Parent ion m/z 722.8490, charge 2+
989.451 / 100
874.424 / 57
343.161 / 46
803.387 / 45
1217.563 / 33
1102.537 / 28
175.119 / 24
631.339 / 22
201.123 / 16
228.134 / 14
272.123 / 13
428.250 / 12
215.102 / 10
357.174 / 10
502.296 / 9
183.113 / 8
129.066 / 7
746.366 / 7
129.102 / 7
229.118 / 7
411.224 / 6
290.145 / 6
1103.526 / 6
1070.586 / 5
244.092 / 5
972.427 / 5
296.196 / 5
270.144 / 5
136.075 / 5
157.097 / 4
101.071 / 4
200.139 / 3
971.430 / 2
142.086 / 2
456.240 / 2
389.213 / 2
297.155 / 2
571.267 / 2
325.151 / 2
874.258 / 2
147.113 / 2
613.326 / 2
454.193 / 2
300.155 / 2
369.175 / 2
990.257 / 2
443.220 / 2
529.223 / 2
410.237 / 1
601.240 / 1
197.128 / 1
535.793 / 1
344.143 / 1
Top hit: AGVDIDAGDELVDR
Probability correct: 99%
Mods: none
Elemental formula: C59H97N17O25
Monoisotopic mass: 1443.6842 Da
Error: -0.5 ppm
Intensity explained: 89%
Source protein: Phosphoribosylformylglycinamidine cyclo-ligase (CHLRE_07g318750v5, A8I6R4)
Location: 56-69
Stretches of unproven order: A1-G2
Labelled peaks: 175.12 [y1+] | 290.15 [y2+] | 389.21 [y3+] | 502.30 [y4+] | 631.34 [y5+] | 746.37 [y6+] | 803.39 [y7+] | 874.42 [y8+] | 989.45 [y9+] | 1102.54 [y10+] | 1217.56 [y11+] | 129.07 [b2+] | 228.13 [b3+] | 343.16 [b4+] | 456.24 [b5+] | 571.27 [b6+] | 613.33 [y5-H2O+] | 972.43 [y9-NH3+] | 325.15 [b4-H2O+] | 101.07 [a2+] | 200.14 [a3+] | 428.25 [a5+] | 129.10 [int. GV-CO] | 157.10 [int. GV] | 201.12 [int. DI-CO] | 215.10 [int. VD] | 229.12 [int. DI] | 244.09 [int. DAG] | 272.12 [int. GVD] | 300.16 [int. IDA] | 344.14 [int. DID] | 357.17 [int. IDAG]

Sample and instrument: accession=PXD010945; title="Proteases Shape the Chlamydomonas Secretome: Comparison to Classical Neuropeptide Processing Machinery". Sample species: Chlamydomonas reinhardtii. Sample conditions: material: soluble secretome of mating gametes; extract: SDS-PAGE gel slice, tryptic digest. Peptides were produced with trypsin as the protease. Acquired on Orbitrap Fusion.